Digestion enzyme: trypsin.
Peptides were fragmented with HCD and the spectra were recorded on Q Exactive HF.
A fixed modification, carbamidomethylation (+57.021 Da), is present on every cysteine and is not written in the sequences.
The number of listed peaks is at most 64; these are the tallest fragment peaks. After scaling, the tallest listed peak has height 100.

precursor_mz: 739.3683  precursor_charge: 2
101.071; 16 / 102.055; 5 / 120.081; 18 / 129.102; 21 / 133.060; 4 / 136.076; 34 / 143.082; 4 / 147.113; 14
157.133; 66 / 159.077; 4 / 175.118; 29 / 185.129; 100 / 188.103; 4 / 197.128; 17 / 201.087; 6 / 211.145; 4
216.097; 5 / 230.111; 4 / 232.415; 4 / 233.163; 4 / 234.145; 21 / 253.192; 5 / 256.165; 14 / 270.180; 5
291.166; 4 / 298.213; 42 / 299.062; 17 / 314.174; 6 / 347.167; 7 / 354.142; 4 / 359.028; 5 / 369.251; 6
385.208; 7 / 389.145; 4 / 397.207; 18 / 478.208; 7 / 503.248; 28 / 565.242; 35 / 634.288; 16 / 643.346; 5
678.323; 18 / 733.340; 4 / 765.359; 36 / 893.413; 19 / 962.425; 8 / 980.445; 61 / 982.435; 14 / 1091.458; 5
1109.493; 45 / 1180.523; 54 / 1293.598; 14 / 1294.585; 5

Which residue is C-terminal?
R, that is, arginine.

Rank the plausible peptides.
ALLAESQSLSMGDR
Reliability: high
Next best: n/a

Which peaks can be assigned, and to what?
175.118: y1
347.167: y3
478.208: y4
565.242: y5
678.323: y6
765.359: y7
893.413: y8
980.445: y9
1109.493: y10
1180.523: y11
1293.598: y12
185.129: b2
298.213: b3
369.251: b4
962.425: y9-H2O
157.133: a2
188.103: int SQ-CO
201.087: int AE
216.097: int SQ
314.174: int LAE
101.071: Q immonium
102.055: E immonium

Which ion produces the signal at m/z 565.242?
At m/z 565.242 the ion is y5, which denotes the last 5 residues (SMGDR), charge 1+.

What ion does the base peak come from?
m/z 185.129 is labelled b2, which refers to the first 2 residues (AL), charge 1+.

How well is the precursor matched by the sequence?
The error is -1.5 ppm relative to the theoretical m/z of 739.3694.